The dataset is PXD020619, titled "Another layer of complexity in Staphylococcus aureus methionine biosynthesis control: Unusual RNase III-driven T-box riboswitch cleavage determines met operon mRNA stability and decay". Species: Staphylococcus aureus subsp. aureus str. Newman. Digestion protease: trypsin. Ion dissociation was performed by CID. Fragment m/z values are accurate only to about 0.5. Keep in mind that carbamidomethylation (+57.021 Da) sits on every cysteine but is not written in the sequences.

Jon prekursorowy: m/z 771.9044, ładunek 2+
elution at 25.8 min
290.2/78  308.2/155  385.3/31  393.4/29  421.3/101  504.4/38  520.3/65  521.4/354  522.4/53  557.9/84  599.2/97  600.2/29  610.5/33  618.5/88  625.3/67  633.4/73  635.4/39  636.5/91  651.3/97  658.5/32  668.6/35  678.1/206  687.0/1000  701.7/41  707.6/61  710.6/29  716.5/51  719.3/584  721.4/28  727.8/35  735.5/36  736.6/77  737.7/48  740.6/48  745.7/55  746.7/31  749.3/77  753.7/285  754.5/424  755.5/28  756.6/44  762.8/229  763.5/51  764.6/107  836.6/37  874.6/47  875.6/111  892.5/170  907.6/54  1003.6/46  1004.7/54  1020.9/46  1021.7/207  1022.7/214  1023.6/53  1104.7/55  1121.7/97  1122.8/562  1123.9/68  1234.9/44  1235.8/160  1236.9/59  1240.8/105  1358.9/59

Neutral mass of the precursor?
1541.794 Da; that is (m/z − 1.00728) times 2.

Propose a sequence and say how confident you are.
1. AVHLTEQGADK[+8.0142]AER[+10.0083]	99%

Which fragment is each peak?
y3 = 385.3, y4 = 521.4, y5 = 636.5, y6 = 707.6, y7 = 764.6, y8 = 892.5, y9 = 1021.7, y10 = 1122.8, y11 = 1235.8, y12^2 = 687.0, y13^2 = 736.6, b3 = 308.2, b4 = 421.3, b6 = 651.3, b8 = 836.6, b9 = 907.6, b10 = 1022.7, b13 = 1358.9, y8-H2O = 874.6, y8-NH3 = 875.6, y9-H2O = 1003.6, y10-H2O = 1104.7, y12-H2O^2 = 678.1, b3-H2O = 290.2, b6-H2O = 633.4, a4 = 393.4, y5-H2O or y11^2 = 618.5, precursor-H2O^2 = 762.8, b10+i = 1023.6, y10+i = 1123.9, y11+i = 1236.9